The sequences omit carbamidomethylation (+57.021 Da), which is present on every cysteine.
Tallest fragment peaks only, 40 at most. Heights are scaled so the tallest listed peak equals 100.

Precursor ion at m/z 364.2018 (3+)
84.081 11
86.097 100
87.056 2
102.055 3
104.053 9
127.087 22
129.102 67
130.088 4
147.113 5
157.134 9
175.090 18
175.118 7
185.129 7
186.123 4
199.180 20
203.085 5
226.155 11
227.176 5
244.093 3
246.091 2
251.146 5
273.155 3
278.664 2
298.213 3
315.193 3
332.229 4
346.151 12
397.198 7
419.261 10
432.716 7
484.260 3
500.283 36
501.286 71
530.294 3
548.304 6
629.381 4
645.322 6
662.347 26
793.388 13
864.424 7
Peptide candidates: {"ILAMNESGKK": 0.99}
Modified residues: none
Formula: C46H83N13O15S
Matched intensity: 68%
Cleavages seen: 7 of 9
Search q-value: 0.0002
Species: Segatella baroniae
Neutral mass: 1089.584 Da
Assigned peaks: 84.08 Imm-K-NH3, 86.10 Imm-L/I, 87.06 Imm-N, 102.06 Imm-E, 104.05 Imm-M, 129.10 y1-H2O, 130.09 y1-NH3, 147.11 y1, 157.13 internal LA-CO, 175.09 internal AM-CO, 185.13 internal LA, 186.12 internal GK, 199.18 a2, 203.09 internal AM, 227.18 b2, 244.09 internal NE, 246.09 internal MN, 273.16 internal SGK, 298.21 b3, 332.23 y3, 397.20 y7++, 419.26 y4, 432.72 y8++, 530.29 y5-H2O, 548.30 y5, 645.32 y6-NH3, 662.35 y6, 793.39 y7, 864.42 y8

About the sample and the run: The sample derives from Segatella baroniae B14. Recorded for this sample: strain: B14; material: cells; medium: M2-B. Enzyme used for proteolysis: trypsin. The fragmentation method was HCD, and the measurements were made on Q Exactive HF.